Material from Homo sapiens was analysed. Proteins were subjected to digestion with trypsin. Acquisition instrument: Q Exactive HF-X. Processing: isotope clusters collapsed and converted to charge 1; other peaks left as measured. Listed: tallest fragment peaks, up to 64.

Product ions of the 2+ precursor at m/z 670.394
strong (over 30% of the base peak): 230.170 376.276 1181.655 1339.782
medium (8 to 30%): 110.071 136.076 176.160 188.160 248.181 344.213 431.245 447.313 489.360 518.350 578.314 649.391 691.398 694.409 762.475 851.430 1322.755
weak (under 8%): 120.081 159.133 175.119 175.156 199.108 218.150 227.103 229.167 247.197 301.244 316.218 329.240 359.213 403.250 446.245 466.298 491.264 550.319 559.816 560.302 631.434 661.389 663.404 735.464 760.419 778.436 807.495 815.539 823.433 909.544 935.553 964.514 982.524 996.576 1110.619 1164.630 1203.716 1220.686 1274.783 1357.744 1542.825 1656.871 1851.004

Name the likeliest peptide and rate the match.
{"(tmt)-NSFIC(cam)LK(tmt)": 0.99}

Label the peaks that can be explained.
immonium F at 120.081, intact tag at 230.170, a1 at 316.218, b1 at 344.213, y1 at 376.276, a2 at 403.250, b2 at 431.245, y2 at 489.360, a3 at 550.319, b3-H2O at 560.302, b3 at 578.314, y3 at 649.391, precursor-H2O^2 at 661.389, a4 at 663.404, b4 at 691.398, y4 at 762.475, a5 at 823.433, b5 at 851.430, y5 at 909.544, b6 at 964.514, y6 at 996.576, precursor at 1339.782

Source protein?
Mimecan (OGN, P20774), residues 284 to 290.